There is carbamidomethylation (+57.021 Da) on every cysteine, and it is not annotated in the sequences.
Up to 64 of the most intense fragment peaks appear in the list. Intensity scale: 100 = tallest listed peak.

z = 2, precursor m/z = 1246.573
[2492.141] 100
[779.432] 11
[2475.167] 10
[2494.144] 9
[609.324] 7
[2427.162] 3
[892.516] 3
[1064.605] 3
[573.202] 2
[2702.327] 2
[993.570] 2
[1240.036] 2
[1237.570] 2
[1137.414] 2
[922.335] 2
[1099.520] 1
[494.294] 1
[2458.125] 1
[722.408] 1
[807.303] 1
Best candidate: FM[+15.9949]YDSFDNTYQATIGIDFLSK (0.99)
Calculated mass: 2491.1253 Da; Cleavages seen: 12 of 20; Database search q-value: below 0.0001; Precursor neutral mass: 2491.131 Da; Order not shown by the fragments: F1-M2, Y3-D4, S5-F6, N8-T9, Y10-Q11, F18-K21
Marked peaks: {"2492.141": "prec", "779.432": "y7", "609.324": "y5", "892.516": "y8", "1064.605": "y10", "573.202": "b4", "993.570": "y9", "1237.570": "prec-H2O^2+", "1137.414": "b9", "922.335": "b7", "1099.520": "y19^2+", "494.294": "y4", "722.408": "y6", "807.303": "b6"}

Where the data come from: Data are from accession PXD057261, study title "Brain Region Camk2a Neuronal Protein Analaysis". The material is from Mus musculus. Experimental condition: extract: BONCAT-labelled protein enrichment (DBCO beads). Protease used: trypsin. Data acquired on timsTOF Pro.